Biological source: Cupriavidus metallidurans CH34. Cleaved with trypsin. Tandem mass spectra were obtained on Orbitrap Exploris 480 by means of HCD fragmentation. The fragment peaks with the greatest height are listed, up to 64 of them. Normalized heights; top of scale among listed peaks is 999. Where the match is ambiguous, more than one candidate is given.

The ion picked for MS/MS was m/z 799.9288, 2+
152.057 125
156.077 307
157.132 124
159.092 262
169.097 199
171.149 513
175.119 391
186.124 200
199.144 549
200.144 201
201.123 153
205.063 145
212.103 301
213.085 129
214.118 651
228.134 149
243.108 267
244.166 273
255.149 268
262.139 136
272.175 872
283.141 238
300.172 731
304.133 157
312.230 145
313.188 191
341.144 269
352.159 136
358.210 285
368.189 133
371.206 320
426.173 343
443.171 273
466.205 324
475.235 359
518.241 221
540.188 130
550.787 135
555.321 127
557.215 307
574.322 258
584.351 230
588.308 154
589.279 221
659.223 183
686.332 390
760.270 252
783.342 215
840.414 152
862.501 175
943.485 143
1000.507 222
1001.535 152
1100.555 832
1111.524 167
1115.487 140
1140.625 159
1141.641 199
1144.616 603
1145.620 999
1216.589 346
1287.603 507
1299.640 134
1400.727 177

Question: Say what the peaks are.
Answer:
ion	m/z
y(1)	175.119
y(4)	475.235
y(5)	588.308
y(8)	943.485
y(9)	1000.507
y(11)	1216.589
y(12)	1287.603
y(13)	1400.727
b(2)	199.144
b(3)	312.230
a(2)	171.149

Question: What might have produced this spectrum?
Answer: VVLADTGQNLLANDR
ID confidence: very strong
Could also be: -
Likely also present: VNVTALELTGDEDSH, 2+, precursor 800.38. Ions: y(1) 156.077, b(2) 214.118, y(2) 243.108, b(3) 313.188, y(6) 659.223, y(7) 760.270, y(10) 1115.487